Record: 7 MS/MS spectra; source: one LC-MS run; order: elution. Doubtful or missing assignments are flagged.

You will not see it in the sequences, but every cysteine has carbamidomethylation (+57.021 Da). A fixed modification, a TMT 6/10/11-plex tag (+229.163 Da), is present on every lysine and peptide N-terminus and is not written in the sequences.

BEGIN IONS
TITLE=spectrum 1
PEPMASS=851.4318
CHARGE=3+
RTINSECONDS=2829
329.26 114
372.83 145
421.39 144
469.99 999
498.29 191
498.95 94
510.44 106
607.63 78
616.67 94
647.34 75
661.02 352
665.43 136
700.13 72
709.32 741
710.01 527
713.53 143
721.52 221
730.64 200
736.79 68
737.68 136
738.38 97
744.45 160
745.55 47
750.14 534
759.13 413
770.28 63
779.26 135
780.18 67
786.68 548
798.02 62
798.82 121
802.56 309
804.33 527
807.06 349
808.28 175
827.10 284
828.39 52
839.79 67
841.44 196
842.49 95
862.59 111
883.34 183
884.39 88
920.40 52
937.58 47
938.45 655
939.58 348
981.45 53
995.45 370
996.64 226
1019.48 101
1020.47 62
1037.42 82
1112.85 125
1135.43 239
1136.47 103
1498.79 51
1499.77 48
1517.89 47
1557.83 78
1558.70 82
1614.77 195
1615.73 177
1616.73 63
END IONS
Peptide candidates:
1. VPASETS(+79.97)PGPPPMGPPPPSSK (about even)
2. VPAS(+79.97)ETSPGPPPMGPPPPSSK (less likely)
3. VPASET(+79.97)SPGPPPMGPPPPSSK (less likely)
Localization is not certain.
Organism: Homo sapiens
Identified fragments, taking the likeliest candidate: b1+ = 329.26, y5++ = 372.83, y6++ = 421.39, y7++ = 469.99, y8++ = 498.29, b10-H2O++ = 607.63, b10++ or b11-H3PO4++ = 616.67, y4+ = 647.34, y11++ = 661.02, b11++ = 665.43, y12++ = 709.32, b5+ or b12++ = 713.53, b13-H3PO4++ = 730.64, y13++ = 737.68, y5+ = 744.45, y5+ isotope = 745.55, b14-H3PO4++ = 759.13, b13-H2O++ = 770.28, b13++ = 779.26, y14++ = 786.68, b14-H2O++ = 798.82, y6+ = 841.44, y6+ isotope = 842.49, b7-H3PO4+ = 883.34, b7-H3PO4+ isotope = 884.39, y7+ = 938.45, y7+ isotope = 939.58, b7+ = 981.45, y8+ = 995.45, y18-H2O++ = 1019.48, b9-H3PO4+ = 1037.42, y20++ = 1112.85, b9+ = 1135.43, b9+ isotope = 1136.47, b13+ = 1557.83, b13+ isotope = 1558.70, b14+ = 1614.77, b14+ isotope = 1615.73

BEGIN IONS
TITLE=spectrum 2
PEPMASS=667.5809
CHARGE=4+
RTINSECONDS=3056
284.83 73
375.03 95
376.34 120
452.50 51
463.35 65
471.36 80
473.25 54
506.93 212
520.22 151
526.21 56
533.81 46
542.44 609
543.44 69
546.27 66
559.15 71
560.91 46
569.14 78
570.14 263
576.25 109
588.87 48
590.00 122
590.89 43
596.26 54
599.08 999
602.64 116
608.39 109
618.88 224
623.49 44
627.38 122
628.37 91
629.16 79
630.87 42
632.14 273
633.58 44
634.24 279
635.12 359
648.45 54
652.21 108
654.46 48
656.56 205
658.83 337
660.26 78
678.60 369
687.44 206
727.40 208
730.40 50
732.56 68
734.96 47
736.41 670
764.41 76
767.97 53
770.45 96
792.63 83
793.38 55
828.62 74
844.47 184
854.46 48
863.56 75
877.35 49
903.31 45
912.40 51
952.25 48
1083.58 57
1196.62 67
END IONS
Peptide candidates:
1. AASSPSNPAALPVASDSS(+79.97)PMGSK (more likely than not)
2. AASSPSNPAALPVASDS(+79.97)SPMGSK (less likely)
Localization is not certain.
Organism: Homo sapiens
Identified fragments, taking the likeliest candidate: y5++ = 375.03, y1+ = 376.34, y2+ = 463.35, b8++ = 471.36, b9++ = 506.93, y3+ = 520.22, b10++ = 542.44, b4+ = 546.27, b11-H2O++ = 590.00, b11++ = 599.08, y4-NH3+ = 634.24, y12-H3PO4++ = 687.44, y12-H2O++ = 727.40, b14++ = 732.56, y12++ = 736.41, y14++ = 828.62, b7+ = 844.47, y16-H3PO4++ = 863.56, y16++ = 912.40, b10+ = 1083.58, b11+ = 1196.62

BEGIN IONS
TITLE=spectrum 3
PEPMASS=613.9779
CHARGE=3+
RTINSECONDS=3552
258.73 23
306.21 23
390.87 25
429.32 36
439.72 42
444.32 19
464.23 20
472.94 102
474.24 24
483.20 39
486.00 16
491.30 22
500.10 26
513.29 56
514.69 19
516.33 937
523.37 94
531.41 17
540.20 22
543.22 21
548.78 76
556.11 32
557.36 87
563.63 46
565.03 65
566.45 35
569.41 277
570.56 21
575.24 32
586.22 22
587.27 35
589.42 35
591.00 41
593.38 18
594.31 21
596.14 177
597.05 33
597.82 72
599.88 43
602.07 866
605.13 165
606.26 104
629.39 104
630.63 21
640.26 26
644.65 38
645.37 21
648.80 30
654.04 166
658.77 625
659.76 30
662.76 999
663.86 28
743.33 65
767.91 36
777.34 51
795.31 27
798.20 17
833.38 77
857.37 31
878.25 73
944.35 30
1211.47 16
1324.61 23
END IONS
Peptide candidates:
1. TIS(+79.97)PSTSNNIPLMR (highly likely)
2. T(+79.97)ISPSTSNNIPLMR (less likely)
Localization is not certain.
Formula: C72[13C]4H132N20[15N]O27PS; Mass error: -2.5 ppm; Order taken from the database: T1-I2, S3-S5, P11-L12
Identified fragments, taking the likeliest candidate: y4++ = 258.73, y2+ = 306.21, y7++ = 429.32, b2+ = 444.32, y8++ = 472.94, b3-H3PO4+ = 513.29, y4+ = 516.33, y9++ = 523.37, b9-H3PO4++ = 557.36, y5+ = 629.39, b10-H2O++ = 654.04, b10++ = 662.76, y6+ = 743.33, b12++ = 767.91, b5-H2O+ = 777.34, b5+ = 795.31, b13++ = 833.38, y7+ = 857.37, b9+ = 1211.47, b10+ = 1324.61

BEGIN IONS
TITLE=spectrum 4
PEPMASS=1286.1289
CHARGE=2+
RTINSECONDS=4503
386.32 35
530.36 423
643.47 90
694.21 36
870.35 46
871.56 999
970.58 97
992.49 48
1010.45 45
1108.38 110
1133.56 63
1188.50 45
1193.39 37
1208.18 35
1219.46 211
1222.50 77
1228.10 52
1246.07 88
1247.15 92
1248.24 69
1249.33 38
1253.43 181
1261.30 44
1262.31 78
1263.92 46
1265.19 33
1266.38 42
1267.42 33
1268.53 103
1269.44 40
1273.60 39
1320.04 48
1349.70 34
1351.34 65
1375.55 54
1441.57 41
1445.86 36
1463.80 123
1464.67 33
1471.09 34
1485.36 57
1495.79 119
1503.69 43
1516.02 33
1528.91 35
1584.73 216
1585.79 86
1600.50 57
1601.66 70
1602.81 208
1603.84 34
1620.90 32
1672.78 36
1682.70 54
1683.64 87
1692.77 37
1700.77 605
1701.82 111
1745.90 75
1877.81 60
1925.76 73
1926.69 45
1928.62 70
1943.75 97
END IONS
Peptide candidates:
1. SS(+79.97)PLGQNDNSEYVPMLPGK (more likely than not)
2. S(+79.97)SPLGQNDNSEYVPMLPGK (less likely)
Localization is not certain.
Organism: Homo sapiens
Identified fragments, taking the likeliest candidate: b2-H3PO4+ = 386.32, y3+ = 530.36, y4+ = 643.47, b4+ = 694.21, y6+ = 871.56, y7+ = 970.58, b8-H3PO4+ = 1010.45, b8+ = 1108.38, y8+ = 1133.56, b9+ = 1222.50, y10+ = 1349.70, y11-H2O+ = 1445.86, y11+ = 1463.80, y11+ isotope = 1464.67, b12-H3PO4+ = 1503.69, b12-NH3+ = 1584.73, b12-NH3+ isotope = 1585.79, b12+ = 1601.66, b13-H3PO4+ = 1602.81, b13-H3PO4+ isotope = 1603.84, a13+ = 1672.78, b13-H2O+ = 1682.70, b13-NH3+ = 1683.64, y13+ = 1692.77, b13+ = 1700.77, b13+ isotope = 1701.82, y15+ = 1877.81

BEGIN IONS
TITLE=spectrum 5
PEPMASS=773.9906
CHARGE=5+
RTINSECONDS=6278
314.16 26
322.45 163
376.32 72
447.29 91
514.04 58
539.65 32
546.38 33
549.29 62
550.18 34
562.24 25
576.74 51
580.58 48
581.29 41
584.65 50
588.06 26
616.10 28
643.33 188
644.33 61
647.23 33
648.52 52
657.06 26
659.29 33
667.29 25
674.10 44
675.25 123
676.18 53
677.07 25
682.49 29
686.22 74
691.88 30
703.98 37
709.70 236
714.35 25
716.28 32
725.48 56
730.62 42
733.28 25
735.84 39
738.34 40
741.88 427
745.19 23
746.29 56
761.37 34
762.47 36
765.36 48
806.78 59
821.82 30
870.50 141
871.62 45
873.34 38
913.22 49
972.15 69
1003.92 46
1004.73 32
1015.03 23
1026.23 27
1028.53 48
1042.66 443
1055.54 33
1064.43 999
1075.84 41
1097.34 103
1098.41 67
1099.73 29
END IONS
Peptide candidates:
1. IPPM(+15.99)LS(+79.97)PVHVQDSTDLAPPS(+79.97)PEPPMLAPVAK (more likely than not)
2. IPPM(+15.99)LSPVHVQDS(+79.97)TDLAPPS(+79.97)PEPPMLAPVAK (less likely)
3. IPPM(+15.99)LSPVHVQDST(+79.97)DLAPPS(+79.97)PEPPMLAPVAK (less likely)
Localization is not certain.
Organism: Homo sapiens
Identified fragments, taking the likeliest candidate: y4++ = 322.45, y1+ = 376.32, y2+ = 447.29, y3+ = 546.38, y4+ = 643.33, y4+ isotope = 644.33, y14++ or y23-H3PO4+++ = 870.50, b17-H3PO4++ = 1015.03, b17++ = 1064.43

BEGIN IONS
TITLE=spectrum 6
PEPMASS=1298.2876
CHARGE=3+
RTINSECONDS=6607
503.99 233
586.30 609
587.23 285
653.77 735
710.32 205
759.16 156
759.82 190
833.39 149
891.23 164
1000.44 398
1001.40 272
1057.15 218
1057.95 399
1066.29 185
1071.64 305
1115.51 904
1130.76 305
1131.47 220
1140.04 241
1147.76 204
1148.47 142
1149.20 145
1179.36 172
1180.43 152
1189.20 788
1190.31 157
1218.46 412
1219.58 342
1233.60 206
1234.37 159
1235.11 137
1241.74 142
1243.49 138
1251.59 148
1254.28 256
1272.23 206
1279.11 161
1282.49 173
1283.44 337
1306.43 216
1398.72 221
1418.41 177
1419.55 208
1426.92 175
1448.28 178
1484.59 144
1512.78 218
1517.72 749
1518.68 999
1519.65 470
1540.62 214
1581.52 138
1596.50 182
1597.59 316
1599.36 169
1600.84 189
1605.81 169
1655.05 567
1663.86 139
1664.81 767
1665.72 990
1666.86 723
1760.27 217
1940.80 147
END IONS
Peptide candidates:
1. MYHDDDLADLVFPSSATADTS(+79.97)IFAGQNDPLK (less likely)
2. MYHDDDLADLVFPSS(+79.97)ATADTSIFAGQNDPLK (less likely)
3. MYHDDDLADLVFPSSATADT(+79.97)SIFAGQNDPLK (less likely)
4. MYHDDDLADLVFPSSAT(+79.97)ADTSIFAGQNDPLK (less likely)
Localization is not certain.
Identified fragments, taking the likeliest candidate: b6++ = 503.99, y3+ = 586.30, y3+ isotope = 587.23, b9++ = 653.77, b10++ = 710.32, b12++ = 833.39, b5+ = 891.23, y7+ = 1000.44, y7+ isotope = 1001.40, y19-H3PO4++ or y18++ = 1066.29, y8+ = 1071.64, y19++ = 1115.51, b19++ = 1147.76, y9+ = 1218.46, y9+ isotope = 1219.58, b10+ = 1418.41, b25-H3PO4++ = 1426.92, b11+ = 1517.72, b27++ = 1596.50, b12+ = 1664.81

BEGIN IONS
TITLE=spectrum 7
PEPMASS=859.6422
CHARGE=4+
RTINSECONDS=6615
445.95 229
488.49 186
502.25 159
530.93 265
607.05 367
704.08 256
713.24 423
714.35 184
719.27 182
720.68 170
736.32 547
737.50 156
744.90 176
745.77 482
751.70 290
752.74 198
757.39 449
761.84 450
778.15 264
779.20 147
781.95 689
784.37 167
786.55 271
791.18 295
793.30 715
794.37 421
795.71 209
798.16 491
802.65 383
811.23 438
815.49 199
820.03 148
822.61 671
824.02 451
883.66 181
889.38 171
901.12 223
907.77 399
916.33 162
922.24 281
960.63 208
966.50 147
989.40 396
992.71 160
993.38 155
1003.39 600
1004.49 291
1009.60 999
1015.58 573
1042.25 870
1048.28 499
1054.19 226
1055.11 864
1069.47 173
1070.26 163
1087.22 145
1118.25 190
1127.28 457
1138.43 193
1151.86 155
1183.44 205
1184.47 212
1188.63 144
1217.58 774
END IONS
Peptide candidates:
1. FDPFGPIGTS(+79.97)PPGPNPDHLPPPGYDDM(+15.99)YL (more likely than not)
2. FDPFGPIGT(+79.97)SPPGPNPDHLPPPGYDDM(+15.99)YL (less likely)
Localization is not certain.
Organism: Homo sapiens
Identified fragments, taking the likeliest candidate: b4+ = 736.32, b4+ isotope = 737.50, b5+ = 793.30, b5+ isotope = 794.37, y8+ = 989.40, b7+ = 1003.39, b7+ isotope = 1004.49, b19++ = 1127.28, y20++ = 1138.43, y10+ = 1183.44, y21++ = 1188.63

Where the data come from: The sample was obtained from Homo sapiens. Sample details: strain: HEK293T; material: cells; extract: phosphopeptide enrichment (Fe-NTA); fraction: 6. Proteins were proteolysed with trypsin. Fragmentation was carried out by CID, with Orbitrap Fusion Lumos as the instrument. Fragments were measured at unit resolution, so match them within 0.5 m/z.